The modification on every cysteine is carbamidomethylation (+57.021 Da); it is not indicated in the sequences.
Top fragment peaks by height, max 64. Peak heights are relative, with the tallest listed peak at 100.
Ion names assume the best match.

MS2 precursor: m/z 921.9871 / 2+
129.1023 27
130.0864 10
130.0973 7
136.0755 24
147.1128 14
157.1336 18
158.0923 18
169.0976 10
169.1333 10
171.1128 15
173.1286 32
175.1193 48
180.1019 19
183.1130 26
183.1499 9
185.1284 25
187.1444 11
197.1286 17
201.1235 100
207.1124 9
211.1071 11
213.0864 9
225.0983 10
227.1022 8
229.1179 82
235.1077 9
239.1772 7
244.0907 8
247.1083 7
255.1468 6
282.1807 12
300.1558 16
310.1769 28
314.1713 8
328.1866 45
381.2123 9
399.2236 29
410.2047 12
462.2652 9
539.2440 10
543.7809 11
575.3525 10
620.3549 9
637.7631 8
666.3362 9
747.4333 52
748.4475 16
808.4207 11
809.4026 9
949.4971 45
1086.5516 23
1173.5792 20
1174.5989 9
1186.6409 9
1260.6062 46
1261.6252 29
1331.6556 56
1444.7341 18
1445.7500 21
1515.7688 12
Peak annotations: {"y1": 175.1193, "y4": 462.2652, "y5": 575.3525, "y7": 747.4333, "y9": 949.4971, "y10": 1086.5516, "y10++": 543.7809, "y11": 1173.5792, "y12": 1260.6062, "y13": 1331.6556, "y13++": 666.3362, "y14": 1444.7341, "y15": 1515.7688, "b2": 229.1179, "b3": 328.1866, "b4": 399.2236, "y1-NH3": 158.0923, "b2-H2O": 211.1071, "b3-H2O": 310.1769, "b4-H2O": 381.2123, "a2": 201.1235, "int(AL-CO)": 157.1336, "int(VA)": 171.1128, "int(AL)": 185.1284, "int(SH)": 225.0983, "y14 M+1": 1445.7500}
Possible sequences:
* EVVALASSHSDATLSSLR (0.99)
Mods: none | Formula: C77H131N23O29 | Calculated mass: 1841.9483 Da | Matched intensity: 64% | Taxon: Chlamydomonas reinhardtii | Precursor neutral mass: 1841.960 Da | Specificity: one end was not made by the enzyme | Order not fixed by the main ion series: E1-V2, S10-D11, A12-T13, S15-L17

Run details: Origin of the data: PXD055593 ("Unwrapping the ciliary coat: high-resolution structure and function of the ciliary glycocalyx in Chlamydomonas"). The sample under study is from Chlamydomonas reinhardtii. Conditions of this sample: strain: M32; genotype: wild type; material: isolated cilia. Proteins were subjected to digestion with trypsin. Recorded with HCD fragmentation (instrument: Q Exactive HF).